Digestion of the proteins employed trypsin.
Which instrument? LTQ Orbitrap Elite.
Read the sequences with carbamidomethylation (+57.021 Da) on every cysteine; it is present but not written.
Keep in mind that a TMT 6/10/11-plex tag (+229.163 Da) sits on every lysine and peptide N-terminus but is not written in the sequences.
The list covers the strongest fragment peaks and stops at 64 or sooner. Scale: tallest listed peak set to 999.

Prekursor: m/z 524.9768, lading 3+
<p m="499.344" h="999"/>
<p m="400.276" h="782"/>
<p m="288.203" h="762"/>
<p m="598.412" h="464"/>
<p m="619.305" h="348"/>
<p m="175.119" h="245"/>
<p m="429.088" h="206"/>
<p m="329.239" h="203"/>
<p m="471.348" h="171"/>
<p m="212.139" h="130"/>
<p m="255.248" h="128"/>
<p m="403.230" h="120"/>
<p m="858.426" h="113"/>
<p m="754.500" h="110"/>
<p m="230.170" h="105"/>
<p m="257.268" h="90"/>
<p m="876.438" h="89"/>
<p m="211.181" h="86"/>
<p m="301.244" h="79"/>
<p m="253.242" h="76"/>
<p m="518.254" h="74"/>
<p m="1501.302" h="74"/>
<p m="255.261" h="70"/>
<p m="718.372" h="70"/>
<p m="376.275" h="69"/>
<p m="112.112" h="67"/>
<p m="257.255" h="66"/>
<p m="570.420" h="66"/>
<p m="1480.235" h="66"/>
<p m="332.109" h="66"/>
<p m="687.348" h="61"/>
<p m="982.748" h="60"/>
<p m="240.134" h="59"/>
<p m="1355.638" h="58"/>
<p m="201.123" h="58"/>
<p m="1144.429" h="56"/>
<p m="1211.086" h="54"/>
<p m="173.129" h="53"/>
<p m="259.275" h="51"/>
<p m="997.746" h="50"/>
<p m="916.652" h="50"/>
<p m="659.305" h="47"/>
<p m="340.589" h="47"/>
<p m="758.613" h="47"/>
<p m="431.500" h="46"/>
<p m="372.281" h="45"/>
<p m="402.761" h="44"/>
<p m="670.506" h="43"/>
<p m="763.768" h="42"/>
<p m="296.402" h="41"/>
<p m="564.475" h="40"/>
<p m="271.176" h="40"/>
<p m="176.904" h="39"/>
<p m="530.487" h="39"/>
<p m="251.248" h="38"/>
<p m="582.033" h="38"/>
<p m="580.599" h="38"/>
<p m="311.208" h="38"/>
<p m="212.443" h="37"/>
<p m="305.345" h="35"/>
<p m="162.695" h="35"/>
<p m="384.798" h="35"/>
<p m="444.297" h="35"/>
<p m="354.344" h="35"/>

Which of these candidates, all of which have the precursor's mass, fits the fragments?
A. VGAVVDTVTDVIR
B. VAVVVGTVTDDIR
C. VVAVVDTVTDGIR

Option B.

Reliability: 99%
Fragment assignments: y1 +R 175.119, y2 +I 288.203, y3 +D 403.230, y4 +D 518.254, y5 +T 619.305, y6 +V 718.372, y8 +GT 876.438, b1 +V 329.239, b2 +A 400.276, b3 +V 499.344, b4 +V 598.412, b6 +VG 754.500, y2-NH3 271.176, y8-H2O 858.426, a1 301.244, a2 372.281, a3 471.348, a4 570.420, internal TV-CO 173.129, internal TV 201.123, internal TDD 332.109, intact tag 230.170